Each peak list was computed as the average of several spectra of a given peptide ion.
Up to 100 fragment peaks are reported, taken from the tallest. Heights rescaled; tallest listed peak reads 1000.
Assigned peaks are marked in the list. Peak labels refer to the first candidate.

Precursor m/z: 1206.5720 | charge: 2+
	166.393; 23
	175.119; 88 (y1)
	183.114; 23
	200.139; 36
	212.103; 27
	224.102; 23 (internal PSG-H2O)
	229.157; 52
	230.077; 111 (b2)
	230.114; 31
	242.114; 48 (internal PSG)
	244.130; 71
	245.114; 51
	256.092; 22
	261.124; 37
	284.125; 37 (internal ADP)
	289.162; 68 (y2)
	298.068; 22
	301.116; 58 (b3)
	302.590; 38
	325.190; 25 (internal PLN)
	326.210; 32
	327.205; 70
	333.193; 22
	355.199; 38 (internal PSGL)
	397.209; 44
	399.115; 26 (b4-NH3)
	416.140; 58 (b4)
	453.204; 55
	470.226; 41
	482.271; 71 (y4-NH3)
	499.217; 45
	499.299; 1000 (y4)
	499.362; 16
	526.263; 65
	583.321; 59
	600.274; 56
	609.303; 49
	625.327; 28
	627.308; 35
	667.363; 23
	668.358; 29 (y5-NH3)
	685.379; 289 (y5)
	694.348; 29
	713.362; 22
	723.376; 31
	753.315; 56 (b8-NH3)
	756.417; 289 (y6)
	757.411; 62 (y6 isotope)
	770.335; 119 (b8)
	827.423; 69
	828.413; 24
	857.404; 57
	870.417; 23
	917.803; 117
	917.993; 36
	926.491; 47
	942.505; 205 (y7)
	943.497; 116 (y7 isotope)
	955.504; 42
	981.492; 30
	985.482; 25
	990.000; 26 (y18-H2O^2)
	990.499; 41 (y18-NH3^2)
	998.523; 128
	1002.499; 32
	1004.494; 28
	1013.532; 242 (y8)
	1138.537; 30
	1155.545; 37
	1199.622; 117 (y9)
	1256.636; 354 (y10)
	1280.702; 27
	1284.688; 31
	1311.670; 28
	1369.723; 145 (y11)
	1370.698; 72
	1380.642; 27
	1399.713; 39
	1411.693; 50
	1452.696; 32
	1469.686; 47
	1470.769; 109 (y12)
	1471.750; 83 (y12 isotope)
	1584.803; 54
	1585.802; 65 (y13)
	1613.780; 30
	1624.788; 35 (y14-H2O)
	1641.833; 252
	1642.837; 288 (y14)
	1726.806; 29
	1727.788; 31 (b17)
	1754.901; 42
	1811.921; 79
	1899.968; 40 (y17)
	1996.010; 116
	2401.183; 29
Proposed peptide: DNADPSGLGN[Deamidated]TLGWAWAWPLNR
Confidence in the match: fairly confident, 85%
Close rivals: DN[Deamidated]ADPSGLGNTLGWAWAWPLNR [doubtful, 10%]
The site of the modification is ambiguous.
Formula: C109H154N30O33
Calculated mass: 2411.1295 Da
Explained intensity: 61%
Cleavages seen: 17 of 21
Protein: Formate dehydrogenase-O major subunit (fdoG, P32176)
Protein positions: 755-776
Species: Escherichia coli
Order not shown by the fragments: D1-N2, S6-L8, P19-L20

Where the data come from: organism=Escherichia coli. Fragmentation used: HCD.